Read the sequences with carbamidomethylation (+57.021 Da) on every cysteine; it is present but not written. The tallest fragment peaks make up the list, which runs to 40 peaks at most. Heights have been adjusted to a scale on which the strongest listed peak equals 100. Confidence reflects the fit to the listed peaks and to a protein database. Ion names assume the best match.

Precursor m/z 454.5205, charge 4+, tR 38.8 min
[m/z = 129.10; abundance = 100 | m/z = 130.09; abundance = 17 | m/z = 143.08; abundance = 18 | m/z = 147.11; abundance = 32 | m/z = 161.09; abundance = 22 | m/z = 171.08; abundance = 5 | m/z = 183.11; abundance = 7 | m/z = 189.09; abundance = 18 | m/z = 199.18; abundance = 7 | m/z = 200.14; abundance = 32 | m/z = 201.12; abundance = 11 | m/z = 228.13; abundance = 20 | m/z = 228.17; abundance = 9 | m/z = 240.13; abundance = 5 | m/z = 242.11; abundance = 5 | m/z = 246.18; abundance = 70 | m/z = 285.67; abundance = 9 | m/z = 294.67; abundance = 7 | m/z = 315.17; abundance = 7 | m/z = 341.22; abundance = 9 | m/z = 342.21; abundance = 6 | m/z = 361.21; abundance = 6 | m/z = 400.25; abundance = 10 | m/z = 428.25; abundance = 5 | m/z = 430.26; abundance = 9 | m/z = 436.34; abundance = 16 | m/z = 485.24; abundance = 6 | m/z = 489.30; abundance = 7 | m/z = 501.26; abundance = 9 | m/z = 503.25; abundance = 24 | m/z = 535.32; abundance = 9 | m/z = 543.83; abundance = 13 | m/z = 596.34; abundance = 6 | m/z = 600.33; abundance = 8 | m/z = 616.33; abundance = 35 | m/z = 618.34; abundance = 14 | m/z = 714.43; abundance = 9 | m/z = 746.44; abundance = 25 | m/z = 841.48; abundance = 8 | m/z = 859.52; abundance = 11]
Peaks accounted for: {"430.26": "b8^2", "535.32": "b10-17^2", "543.83": "b10^2", "859.52": "b8"}
Plausible peptides:
1. [+42.0106]-RPKPVAAPINALADLAR - 0.40

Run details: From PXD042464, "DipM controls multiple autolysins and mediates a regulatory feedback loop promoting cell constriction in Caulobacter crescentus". The sample was prepared from Caulobacter vibrioides. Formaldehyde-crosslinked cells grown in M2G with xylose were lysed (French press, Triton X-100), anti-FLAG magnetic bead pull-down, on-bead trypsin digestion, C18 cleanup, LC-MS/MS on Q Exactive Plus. Sample details: strain: NA1000 derivative; material: cells; extract: anti-FLAG co-immunoprecipitation after formaldehyde crosslinking. Digestion of the proteins employed trypsin. The spectra come from Q Exactive Plus, and fragmentation was by HCD.